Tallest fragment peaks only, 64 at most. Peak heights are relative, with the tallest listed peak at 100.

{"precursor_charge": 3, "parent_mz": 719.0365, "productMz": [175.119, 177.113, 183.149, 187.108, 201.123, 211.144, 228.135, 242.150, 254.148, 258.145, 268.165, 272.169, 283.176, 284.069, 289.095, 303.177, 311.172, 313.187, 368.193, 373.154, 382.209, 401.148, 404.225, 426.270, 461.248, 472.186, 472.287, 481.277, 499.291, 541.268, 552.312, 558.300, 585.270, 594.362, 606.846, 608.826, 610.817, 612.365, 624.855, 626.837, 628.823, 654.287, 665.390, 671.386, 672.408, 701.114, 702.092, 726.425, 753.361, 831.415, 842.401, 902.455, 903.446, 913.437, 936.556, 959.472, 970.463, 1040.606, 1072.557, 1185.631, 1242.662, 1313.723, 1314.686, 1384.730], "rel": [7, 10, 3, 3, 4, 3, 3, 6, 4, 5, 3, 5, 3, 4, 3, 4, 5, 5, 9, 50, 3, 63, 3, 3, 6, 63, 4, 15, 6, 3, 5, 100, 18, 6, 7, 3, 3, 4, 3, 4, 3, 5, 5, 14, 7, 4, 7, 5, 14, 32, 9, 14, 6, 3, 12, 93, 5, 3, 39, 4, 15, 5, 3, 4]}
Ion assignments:
175.119	y1+
183.149	int(LP-CO)
187.108	int(SV)
201.123	int(LS)
211.144	int(LP)
228.135	int(GVA)
242.150	int(VAA)
258.145	int(TGV)
268.165	int(LPG)
284.069	b3-H2O+
289.095	int(GAC(+57.02))
303.177	y3+
313.187	int(AAGL)
373.154	a4+
401.148	b4+
404.225	y4+
461.248	y5+
472.186	b5+
541.268	y6-NH3+
558.300	y6+
585.270	b6+
654.287	b7-H2O+
671.386	y7+
753.361	b8-H2O+
831.415	y8+
842.401	b9+
902.455	y9+
913.437	b10+
959.472	y10+
970.463	b11+
1072.557	y11+
1185.631	y12+
1242.662	y13+
1384.730	y15+
ID: C(+39.99)TGVALSVAAGLLGAC(+57.02)LPGTGAR, probability 0.70; or another sequence or form, probability 0.30

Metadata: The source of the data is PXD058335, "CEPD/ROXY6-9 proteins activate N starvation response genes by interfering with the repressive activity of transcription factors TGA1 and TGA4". The sample material stems from Arabidopsis thaliana. Recorded for this sample: strain: Col-0; material: root; treatment: biotin 150 µM, 1 h; extract: streptavidin pull-down of biotinylated proteins. Proteolysis was carried out with trypsin. Data acquired on Q Exactive HF. Peaks come from MaxQuant's processed lists, in which most multiply charged fragments are given as 1+.